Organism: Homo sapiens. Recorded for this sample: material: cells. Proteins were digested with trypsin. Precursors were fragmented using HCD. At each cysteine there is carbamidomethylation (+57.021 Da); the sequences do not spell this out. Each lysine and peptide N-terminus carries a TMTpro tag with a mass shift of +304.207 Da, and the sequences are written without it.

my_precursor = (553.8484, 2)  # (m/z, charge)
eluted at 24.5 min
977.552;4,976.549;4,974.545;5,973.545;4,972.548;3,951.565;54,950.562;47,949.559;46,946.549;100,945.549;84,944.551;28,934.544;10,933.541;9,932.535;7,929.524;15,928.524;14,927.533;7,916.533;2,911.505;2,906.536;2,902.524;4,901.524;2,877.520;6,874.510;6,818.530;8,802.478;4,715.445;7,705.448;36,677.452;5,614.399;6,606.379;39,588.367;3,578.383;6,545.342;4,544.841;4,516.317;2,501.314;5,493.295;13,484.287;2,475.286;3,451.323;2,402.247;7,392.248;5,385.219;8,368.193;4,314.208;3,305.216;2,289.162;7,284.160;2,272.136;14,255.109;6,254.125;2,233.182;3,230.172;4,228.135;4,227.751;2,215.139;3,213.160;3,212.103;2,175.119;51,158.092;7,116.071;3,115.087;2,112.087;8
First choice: STLVLNR [confident, 99%]
Modifications: only the fixed ones
Monoisotopic mass: 1105.6780 Da
Matched intensity: 33%
Backbone bonds with an ion: 6 of 6
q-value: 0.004
Source protein: 60 kDa heat shock protein, mitochondrial (HSPD1, P10809)
Position in protein: 284-290
Species: Homo sapiens
Neutral mass: 1105.682 Da
Specificity: one end was not made by the enzyme
Peak annotations:
175.119,y1 +R
289.162,y2 +N
402.247,y3 +L
501.314,y4 +V
614.399,y5 +L
715.445,y6 +T
392.248,b1 +S
493.295,b2 +T
606.379,b3 +L
705.448,b4 +V
818.530,b5 +L
158.092,y1-NH3
272.136,y2-NH3
385.219,y3-NH3
484.287,y4-NH3
475.286,b2-H2O
588.367,b3-H2O
578.383,a3
677.452,a4
544.841,precursor-H2O++
314.208,TLV internal
112.087,imm R-NH3
305.216,cleaved tag
545.342,precursor-H2O++ isotope